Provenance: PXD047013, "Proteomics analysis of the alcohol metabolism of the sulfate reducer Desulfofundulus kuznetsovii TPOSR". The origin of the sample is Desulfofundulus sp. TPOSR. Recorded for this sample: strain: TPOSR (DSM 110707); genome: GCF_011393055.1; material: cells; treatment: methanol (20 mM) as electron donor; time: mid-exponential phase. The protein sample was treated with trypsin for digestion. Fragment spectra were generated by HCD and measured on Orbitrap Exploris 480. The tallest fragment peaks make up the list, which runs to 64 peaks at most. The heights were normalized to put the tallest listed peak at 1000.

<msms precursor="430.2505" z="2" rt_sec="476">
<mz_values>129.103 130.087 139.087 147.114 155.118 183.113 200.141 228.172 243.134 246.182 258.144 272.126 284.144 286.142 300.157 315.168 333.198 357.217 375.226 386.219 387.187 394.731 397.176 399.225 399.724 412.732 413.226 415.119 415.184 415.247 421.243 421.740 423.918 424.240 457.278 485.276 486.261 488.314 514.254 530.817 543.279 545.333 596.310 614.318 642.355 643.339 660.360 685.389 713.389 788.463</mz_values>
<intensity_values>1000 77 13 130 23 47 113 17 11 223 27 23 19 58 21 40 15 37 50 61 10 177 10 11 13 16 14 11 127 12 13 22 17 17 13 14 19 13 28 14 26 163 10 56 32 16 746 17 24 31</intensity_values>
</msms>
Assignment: AKDGIEVK - confident, 99%
Mods: none | Elemental formula: C37H66N10O13 | Calculated mass: 858.4811 Da | Cleavages seen: 7 of 7 | Cleavage: one end was not made by the enzyme
Fragment ions: y1-H2O at 129.103; y1-NH3 at 130.087; y1 at 147.114; b2-NH3 at 183.113; b2 at 200.141; y2-H2O at 228.172; int. IE at 243.134; y2 at 246.182; int. DGI at 286.142; int. GIE at 300.157; b3 at 315.168; y3-H2O at 357.217; y3 at 375.226; y7-NH3++ at 386.219; y7++ at 394.731; int. GIEV at 399.225; int. DGIE at 415.184; precursor-H2O++ at 421.243; precursor-NH3++ at 421.740; a5 at 457.278; b5 at 485.276; y4 at 488.314; y5 at 545.333; b6-H2O at 596.310; b6 at 614.318; y6-H2O at 642.355; y6-NH3 at 643.339; y6 at 660.360; a7 at 685.389; b7 at 713.389; y7 at 788.463